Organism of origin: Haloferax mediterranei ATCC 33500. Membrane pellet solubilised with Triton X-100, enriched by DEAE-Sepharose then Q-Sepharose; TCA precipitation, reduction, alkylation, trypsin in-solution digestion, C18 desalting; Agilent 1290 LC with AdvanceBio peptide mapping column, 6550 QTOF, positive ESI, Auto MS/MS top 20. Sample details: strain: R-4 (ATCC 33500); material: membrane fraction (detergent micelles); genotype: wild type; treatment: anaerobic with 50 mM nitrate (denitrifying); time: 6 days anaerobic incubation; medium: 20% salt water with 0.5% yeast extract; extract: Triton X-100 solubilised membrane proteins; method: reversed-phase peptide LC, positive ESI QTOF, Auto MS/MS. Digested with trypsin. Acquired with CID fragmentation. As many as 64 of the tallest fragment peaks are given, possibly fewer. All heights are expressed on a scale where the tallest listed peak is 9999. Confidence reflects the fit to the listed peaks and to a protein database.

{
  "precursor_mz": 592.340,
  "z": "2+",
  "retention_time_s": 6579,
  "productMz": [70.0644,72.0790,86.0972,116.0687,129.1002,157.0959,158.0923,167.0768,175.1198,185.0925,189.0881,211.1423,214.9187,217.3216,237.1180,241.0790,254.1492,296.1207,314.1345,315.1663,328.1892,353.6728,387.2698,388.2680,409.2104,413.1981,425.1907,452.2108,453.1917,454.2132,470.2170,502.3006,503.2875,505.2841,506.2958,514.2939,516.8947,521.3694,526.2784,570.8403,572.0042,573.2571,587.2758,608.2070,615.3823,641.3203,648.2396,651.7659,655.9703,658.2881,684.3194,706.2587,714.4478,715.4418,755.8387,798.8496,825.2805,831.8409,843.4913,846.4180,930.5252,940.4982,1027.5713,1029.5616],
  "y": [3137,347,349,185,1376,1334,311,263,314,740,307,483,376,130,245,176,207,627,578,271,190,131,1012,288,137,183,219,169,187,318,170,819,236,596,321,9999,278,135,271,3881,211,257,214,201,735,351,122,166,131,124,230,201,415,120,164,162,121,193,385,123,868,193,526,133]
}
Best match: [+43.0058]-LPSEVLDLVR, highly likely, 90%
Cleavages seen: 8 of 9 | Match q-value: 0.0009 | Source protein: ABC-type iron(III) transport system,substrate-binding protein (sfuA, I3R5I9) | Position in protein: 154-163 | Taxon: Haloferax mediterranei
Labelled peaks:
| m/z | ion |
|---|---|
| 175.1198 | y1 |
| 387.2698 | y3 |
| 502.3006 | y4 |
| 615.3823 | y5 |
| 714.4478 | y6 |
| 843.4913 | y7 |
| 930.5252 | y8 |
| 1027.5713 | y9 |
| 514.2939 | y9++ |
| 157.0959 | b1 |
| 254.1492 | b2 |
| 470.2170 | b4 |
| 158.0923 | y1-NH3 |
| 505.2841 | y9-H2O++ |
| 452.2108 | b4-H2O |
| 129.1002 | a1 |
| 185.0925 | internal-PS |
| 296.1207 | internal-PSE-H2O |
| 314.1345 | internal-PSE |
| 70.0644 | P immonium |
| 72.0790 | V immonium |
| 86.0972 | L/I immonium |